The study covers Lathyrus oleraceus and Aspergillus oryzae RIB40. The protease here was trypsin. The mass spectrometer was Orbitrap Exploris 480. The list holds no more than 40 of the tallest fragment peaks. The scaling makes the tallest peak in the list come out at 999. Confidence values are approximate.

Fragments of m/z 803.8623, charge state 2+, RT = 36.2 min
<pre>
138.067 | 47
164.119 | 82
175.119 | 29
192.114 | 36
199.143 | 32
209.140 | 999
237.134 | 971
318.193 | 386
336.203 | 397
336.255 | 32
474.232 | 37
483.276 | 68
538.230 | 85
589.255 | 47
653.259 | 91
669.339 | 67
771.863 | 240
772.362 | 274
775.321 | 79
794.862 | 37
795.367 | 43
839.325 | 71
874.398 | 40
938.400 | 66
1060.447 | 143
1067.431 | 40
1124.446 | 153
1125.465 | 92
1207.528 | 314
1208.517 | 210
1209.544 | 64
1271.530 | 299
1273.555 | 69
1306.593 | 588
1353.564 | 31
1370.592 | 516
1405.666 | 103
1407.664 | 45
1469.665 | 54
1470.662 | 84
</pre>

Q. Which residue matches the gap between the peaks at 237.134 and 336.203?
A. Taking the difference yields 99.069, in agreement with valine (V), residue mass 99.068.

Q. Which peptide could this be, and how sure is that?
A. HVVFGEVADDESM(ox)R
Reliability: 0.99

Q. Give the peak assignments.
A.
175.119  y1
199.143  int VV
209.140  a2
237.134  b2
318.193  b3-H2O
336.203  b3
474.232  y4-CH4SO
483.276  b4
538.230  y4
653.259  y5
669.339  b6
771.863  precursor-CH4SO 2+
772.362  precursor-CH4SO 2+ iso1
775.321  y7-CH4SO
794.862  precursor-H2O 2+
795.367  precursor-H2O 2+ iso1
839.325  y7
874.398  y8-CH4SO
938.400  y8
1067.431  y9
1124.446  y10
1207.528  y11-CH4SO
1271.530  y11
1306.593  y12-CH4SO
1353.564  y12-NH3
1370.592  y12
1405.666  y13-CH4SO
1469.665  y13
1470.662  y13 iso1

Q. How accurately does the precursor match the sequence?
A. Computed m/z 803.8619, giving +0.5 ppm error.

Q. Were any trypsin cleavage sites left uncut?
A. Missed cleavages: none.

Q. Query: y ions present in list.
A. y1, y4, y5, y7, y8, y9, y10, y11, y12 and y13.